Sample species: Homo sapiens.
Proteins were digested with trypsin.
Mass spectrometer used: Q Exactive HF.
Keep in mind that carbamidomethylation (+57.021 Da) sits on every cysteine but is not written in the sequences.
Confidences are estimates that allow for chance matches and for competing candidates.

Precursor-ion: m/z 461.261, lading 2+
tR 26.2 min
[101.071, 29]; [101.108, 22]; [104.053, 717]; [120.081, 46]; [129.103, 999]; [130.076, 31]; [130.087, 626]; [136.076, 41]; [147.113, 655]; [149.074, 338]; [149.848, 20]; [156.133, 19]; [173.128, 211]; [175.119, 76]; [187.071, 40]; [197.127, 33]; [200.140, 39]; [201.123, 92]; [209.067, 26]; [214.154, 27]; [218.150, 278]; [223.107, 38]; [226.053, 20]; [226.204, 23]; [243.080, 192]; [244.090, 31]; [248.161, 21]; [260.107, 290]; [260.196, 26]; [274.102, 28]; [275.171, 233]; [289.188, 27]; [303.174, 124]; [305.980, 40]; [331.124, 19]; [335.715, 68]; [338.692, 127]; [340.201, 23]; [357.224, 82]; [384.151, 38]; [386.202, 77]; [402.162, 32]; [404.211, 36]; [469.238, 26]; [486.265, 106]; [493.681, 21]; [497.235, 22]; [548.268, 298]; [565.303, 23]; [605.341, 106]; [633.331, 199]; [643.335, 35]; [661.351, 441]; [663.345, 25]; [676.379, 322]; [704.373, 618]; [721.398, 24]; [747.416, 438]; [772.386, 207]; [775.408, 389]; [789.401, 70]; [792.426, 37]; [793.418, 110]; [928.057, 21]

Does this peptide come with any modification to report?
None to report.

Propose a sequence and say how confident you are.
* SIREFAAK (prob. 0.99)

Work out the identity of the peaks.
immonium K (101.108), immonium F (120.081), y1-18 (129.103), y1-17 (130.087), y1 (147.113), a2 (173.128), y2-18 (200.140), b2 (201.123), y2 (218.150), y3 (289.188), b3-17 (340.201), b3 (357.224), b4-17 (469.238), b4 (486.265), y5-17 (548.268), y5 (565.303), a5 (605.341), b5 (633.331), a6 (676.379), b6 (704.373), y6 (721.398), a7 (747.416), b7 (775.408)

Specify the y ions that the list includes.
y1, y2, y3, y5 and y6.

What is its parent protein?
Retinol dehydrogenase 13 (RDH13, Q8NBN7), residues 103 to 110.